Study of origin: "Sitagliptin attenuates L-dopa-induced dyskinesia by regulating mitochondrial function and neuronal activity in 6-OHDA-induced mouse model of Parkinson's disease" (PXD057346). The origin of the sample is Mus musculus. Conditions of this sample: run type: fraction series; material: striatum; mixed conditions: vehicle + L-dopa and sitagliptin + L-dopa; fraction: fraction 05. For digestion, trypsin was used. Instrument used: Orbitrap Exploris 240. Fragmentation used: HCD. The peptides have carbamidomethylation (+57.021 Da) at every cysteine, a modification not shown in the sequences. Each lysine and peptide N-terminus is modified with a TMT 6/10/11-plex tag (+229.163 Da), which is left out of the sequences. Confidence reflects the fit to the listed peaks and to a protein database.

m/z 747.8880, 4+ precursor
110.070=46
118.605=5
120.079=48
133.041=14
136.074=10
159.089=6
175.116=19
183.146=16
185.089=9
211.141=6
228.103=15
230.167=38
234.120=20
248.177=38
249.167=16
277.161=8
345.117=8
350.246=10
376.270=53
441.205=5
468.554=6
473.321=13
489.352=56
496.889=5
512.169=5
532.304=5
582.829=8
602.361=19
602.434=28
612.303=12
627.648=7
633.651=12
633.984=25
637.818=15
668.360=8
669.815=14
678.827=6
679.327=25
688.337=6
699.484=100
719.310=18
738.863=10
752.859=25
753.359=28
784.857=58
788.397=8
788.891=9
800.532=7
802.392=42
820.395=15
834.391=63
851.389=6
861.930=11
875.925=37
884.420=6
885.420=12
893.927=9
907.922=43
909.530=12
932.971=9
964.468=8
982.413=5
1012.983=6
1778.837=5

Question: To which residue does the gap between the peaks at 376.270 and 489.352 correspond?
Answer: It works out to 113.082, which fits leucine or isoleucine (L/I) (residue mass 113.084).

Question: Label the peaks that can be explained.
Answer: 376.270 y(1); 489.352 y(2); 602.434 y(3); 699.484 y(4); 350.246 y(4)(2+); 800.532 y(5); 719.310 b(4); 612.303 b(6)(2+); 669.815 b(7)(2+); 784.857 b(9)(2+); 834.391 b(10)(2+); 907.922 b(11)(2+); 964.468 b(12)(2+); 183.146 int. PL-28; 211.141 int. PL; 120.079 imm F; 133.041 imm C(cam); 230.167 tag ion

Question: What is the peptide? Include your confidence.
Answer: EMNDM(ox)KDTEVFICTTPLLK
Certainty: very likely
Lower-ranked matches: EM(ox)NDMKDTEVFICTTPLLK - long shot
Same sequence; the site is what is uncertain.

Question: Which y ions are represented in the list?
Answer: y1, y2, y3, y4 and y5.

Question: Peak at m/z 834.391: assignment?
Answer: Identity of m/z 834.391: b(10)(2+) - the first 10 residues (EMNDMKDTEV), charge 2+.

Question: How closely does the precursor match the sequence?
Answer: theoretical_mz=747.8979; error=-13.3 ppm.